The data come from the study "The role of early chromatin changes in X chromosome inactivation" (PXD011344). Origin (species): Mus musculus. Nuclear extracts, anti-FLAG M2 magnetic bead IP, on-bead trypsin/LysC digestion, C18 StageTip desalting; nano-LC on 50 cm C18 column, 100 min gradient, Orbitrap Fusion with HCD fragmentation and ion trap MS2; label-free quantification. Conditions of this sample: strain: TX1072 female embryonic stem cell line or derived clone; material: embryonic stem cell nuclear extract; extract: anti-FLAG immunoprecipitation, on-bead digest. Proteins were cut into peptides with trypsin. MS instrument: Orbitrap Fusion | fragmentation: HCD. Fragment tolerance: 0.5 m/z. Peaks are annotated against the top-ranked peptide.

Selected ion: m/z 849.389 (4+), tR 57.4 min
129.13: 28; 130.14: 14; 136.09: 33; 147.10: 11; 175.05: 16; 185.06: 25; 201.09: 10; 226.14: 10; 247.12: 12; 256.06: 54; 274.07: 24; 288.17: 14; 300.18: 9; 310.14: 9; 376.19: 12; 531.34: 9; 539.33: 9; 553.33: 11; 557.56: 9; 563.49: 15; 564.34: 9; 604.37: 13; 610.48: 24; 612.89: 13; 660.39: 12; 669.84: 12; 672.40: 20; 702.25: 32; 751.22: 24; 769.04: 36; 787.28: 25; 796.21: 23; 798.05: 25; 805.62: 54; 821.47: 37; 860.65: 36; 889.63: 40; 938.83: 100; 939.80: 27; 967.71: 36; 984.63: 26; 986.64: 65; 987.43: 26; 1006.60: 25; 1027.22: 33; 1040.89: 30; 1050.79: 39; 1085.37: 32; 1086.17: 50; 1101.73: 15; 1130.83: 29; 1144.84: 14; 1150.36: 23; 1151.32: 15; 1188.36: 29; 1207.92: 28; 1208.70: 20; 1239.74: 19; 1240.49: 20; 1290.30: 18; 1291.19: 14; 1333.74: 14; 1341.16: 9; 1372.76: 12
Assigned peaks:
y1-H2O+: 129.13
imm(Y): 136.09
y1+: 147.10
a2+: 175.05
b2-H2O+: 185.06
b3-H2O+: 256.06
b3+: 274.07
y2+: 310.14
y10++: 563.49
y14++: 769.04
a8+: 787.28
y24+++: 860.65
y25+++: 889.63
y26+++: 938.83
y8+ or y27+++: 967.71
y28+++: 986.64
y19++: 1050.79
y21++: 1144.84
y22++: 1188.36
y23++: 1239.74
y11+: 1240.49
y24++: 1290.30
y25++: 1333.74
b27++: 1372.76
Candidate: DSAYGSFSTCSSTPDHTLPKADASSTENILYK isolated at M+1, probability 60% / something else, probability 40%